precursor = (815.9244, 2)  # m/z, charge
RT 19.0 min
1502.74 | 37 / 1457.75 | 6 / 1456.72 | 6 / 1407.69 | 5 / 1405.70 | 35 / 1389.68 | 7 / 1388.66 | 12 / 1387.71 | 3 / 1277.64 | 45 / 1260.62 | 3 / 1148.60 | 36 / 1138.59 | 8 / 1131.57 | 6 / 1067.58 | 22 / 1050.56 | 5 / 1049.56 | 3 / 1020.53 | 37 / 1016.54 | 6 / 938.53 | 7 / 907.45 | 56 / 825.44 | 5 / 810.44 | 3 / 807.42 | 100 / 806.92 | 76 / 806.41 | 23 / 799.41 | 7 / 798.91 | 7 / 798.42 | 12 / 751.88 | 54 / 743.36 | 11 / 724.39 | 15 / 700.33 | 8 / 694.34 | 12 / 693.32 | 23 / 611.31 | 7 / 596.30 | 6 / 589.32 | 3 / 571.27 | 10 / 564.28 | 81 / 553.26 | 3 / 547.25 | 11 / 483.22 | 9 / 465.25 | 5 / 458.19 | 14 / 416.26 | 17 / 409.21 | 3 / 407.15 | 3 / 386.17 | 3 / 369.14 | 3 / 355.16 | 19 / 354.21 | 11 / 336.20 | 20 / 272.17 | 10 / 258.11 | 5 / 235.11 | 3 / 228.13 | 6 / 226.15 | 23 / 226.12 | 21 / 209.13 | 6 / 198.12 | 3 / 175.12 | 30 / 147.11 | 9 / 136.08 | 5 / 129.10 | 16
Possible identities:
- KPQEQLTLEPYER: secure
Mods: none
Formula: C72H115N19O24
Share of listed intensity explained: 84%
Cleavages seen: 10 of 12
Residues whose order the peaks leave open: P10-E12
Marked peaks: 136.08 immonium Y; 175.12 y1; 198.12 PQ-CO internal; 209.13 b2-NH3; 226.12 PQ internal; 226.15 b2; 258.11 QE internal; 336.20 b3-H2O; 354.21 b3; 355.16 PQE internal; 386.17 QEQ internal; 465.25 b4-H2O; 483.22 PQEQ internal; 547.25 y4-NH3; 564.28 y4; 596.30 PQEQL internal; 611.31 b5; 693.32 y5; 694.34 y11-H2O^2; 724.39 b6; 743.36 y12-NH3^2; 751.88 y12^2; 806.41 y6; 806.92 p-H2O^2; 807.42 p-NH3^2; 825.44 b7; 907.45 y7; 938.53 b8; 1020.53 y8; 1049.56 b9-H2O; 1050.56 b9-NH3; 1067.58 b9; 1131.57 y9-NH3; 1148.60 y9; 1260.62 y10-NH3; 1277.64 y10; 1388.66 y11-NH3; 1405.70 y11; 1456.72 b12; 1502.74 y12

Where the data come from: The sample comes from Homo sapiens. Method used for fragmentation: HCD.